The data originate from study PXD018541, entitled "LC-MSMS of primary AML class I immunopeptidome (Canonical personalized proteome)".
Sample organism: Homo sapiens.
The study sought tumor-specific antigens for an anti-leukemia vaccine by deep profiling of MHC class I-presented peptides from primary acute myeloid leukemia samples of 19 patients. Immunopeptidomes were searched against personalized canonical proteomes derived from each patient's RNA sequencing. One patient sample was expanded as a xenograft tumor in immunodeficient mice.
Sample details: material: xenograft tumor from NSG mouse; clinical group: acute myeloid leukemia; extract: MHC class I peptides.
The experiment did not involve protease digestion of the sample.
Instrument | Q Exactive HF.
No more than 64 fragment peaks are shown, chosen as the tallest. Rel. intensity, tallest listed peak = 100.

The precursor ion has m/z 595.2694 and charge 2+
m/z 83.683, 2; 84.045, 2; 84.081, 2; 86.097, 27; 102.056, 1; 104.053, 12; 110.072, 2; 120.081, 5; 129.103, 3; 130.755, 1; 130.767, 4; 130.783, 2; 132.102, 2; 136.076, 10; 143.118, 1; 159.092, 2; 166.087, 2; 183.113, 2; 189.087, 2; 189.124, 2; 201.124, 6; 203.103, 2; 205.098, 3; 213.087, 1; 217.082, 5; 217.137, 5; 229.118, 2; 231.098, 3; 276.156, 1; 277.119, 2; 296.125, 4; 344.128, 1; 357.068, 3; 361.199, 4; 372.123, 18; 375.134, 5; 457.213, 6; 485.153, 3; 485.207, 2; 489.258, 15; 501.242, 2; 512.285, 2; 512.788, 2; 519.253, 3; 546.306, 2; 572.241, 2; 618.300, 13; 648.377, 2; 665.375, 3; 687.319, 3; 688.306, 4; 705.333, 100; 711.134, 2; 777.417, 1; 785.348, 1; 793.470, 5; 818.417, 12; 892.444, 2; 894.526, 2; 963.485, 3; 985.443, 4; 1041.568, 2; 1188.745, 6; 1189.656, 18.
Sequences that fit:
1. (pyro)-QEMISEQRW (prob. 99%)
Modifications: cyclisation to pyroglutamate on the N-terminus
Precursor error: +0.7 ppm
Intensity explained: 67%
Bonds covered: 6 of 8
Organism: Homo sapiens
Measured neutral mass: 1188.524 Da
Interpreted peaks: 84.045 a1, 86.097 imm. L/I, 102.056 imm. E, 104.053 imm. M, 159.092 imm. W, 183.113 internal IS-H2O, 189.087 internal SE-CO, 201.124 internal IS, 205.098 y1, 213.087 a2, 217.082 internal SE, 344.128 a3, 361.199 y2, 372.123 b3, 457.213 a4, 485.207 b4, 489.258 y3, 501.242 internal SEQR, 572.241 b5, 618.300 y4, 687.319 y5-H2O, 688.306 y5-NH3, 705.333 y5, 818.417 y6, 985.443 b8